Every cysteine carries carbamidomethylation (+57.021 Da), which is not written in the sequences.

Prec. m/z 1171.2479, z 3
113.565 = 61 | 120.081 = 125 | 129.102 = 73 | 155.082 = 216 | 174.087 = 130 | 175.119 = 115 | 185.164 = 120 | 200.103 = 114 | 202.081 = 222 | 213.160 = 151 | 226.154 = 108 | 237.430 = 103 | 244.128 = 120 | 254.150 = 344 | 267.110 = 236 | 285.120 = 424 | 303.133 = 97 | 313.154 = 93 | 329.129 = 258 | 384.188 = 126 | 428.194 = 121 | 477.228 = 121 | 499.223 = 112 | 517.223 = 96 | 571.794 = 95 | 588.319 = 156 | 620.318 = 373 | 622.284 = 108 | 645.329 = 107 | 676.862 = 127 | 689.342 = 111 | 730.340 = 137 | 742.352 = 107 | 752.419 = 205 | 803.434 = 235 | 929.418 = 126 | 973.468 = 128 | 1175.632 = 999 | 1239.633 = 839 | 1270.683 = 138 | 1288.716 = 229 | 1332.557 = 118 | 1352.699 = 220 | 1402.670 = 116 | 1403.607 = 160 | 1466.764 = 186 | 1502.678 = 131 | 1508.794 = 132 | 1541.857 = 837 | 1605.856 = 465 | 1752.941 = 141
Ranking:
* NSTVDPGASSSSGVSGVAQAFPGVLPGSVM[Oxidation]HQALQR (confidence 90%)
Calculated mass: 3510.7161 Da; Error: +1.6 ppm; Matched intensity: 74%; Bond coverage: 11 of 35; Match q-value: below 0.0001; From protein: Omega secalin, putative (TGME49_231960, S8EZU9); Organism: Toxoplasma gondii; Observed mass: 3510.722 Da; Order not fixed by the main ion series: N1-S2, V4-D5, P6-A20, G23-V24, G27-M30, H31-Q35
Ion assignments:
  120.081 imm F
  155.082 internal PG
  174.087 a(2)
  175.119 y(1)
  185.164 internal VL-CO
  200.103 internal AQ
  202.081 b(2)
  213.160 internal VL
  244.128 internal SGV
  254.150 internal PGV
  285.120 b(3)-H2O
  303.133 b(3)
  313.154 internal PGAS
  384.188 b(4)-H2O
  499.223 b(5)-H2O
  517.223 b(5)
  571.794 y(10)²⁺
  588.319 y(11)-CH4SO²⁺
  620.318 y(11)²⁺
  676.862 y(12)²⁺
  752.419 y(6)
  803.434 y(15)²⁺
  1175.632 y(11)-CH4SO
  1239.633 y(11)
  1288.716 y(12)-CH4SO
  1352.699 y(12)
  1508.794 y(14)
  1541.857 y(15)-CH4SO
  1605.856 y(15)
  1752.941 y(16)

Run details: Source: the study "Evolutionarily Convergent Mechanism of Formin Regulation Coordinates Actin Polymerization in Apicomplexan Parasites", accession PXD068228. The sample derives from Toxoplasma gondii ME49. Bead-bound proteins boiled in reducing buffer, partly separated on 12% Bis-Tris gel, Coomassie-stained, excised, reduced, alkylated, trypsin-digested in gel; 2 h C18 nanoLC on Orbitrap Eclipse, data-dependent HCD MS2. Sample conditions: strain: ME49; extract: in-gel tryptic digest. Protease: trypsin. The mass spectrometer used for acquisition was Orbitrap Eclipse.